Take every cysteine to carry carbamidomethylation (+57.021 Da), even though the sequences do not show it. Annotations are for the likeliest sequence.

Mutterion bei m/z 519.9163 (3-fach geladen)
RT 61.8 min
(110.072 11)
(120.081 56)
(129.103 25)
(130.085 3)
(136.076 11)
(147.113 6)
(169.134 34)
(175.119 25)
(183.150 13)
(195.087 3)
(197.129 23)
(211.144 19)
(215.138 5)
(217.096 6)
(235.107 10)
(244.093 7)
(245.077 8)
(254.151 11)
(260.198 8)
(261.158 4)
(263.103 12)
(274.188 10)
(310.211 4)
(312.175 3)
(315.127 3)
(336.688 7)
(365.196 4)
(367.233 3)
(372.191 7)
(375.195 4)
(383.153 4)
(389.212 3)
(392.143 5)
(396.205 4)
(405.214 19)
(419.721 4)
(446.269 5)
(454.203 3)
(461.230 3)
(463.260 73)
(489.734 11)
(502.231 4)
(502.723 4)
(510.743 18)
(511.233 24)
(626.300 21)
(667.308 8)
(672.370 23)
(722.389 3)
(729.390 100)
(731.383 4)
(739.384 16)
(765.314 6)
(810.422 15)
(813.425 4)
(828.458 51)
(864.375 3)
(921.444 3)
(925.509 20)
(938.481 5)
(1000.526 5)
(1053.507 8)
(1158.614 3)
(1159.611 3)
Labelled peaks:
  175.12 y1
  312.18 y2
  626.30 y5
  739.38 y6
  810.42 y7
  938.48 y8
  1053.51 y9
  263.10 b2
  392.14 b3
  461.23 y8-NH3^2
  235.11 a2
  315.13 DQA internal
  110.07 imm. H
  120.08 imm. F
Assignment: FDEIDQALDAQHR
Reliability: confident
Alternatives: none close
Formula: C66H100N20O24 | Mass error: +3.3 ppm | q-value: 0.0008 | Protein match: Structural maintenance of chromosomes protein 3 (SMC3, Q9UQE7) | Residues: 1142-1154 | Order not fixed by the main ion series: F1-D2, D9-Q11

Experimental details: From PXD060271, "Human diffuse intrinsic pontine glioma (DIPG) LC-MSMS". This one is from Homo sapiens. Recorded for this sample: material: cells; extract: anti-Flag immunoprecipitation. Protein digestion was performed with trypsin. The mass spectrometer used was Q Exactive HF, with HCD as the fragmentation method.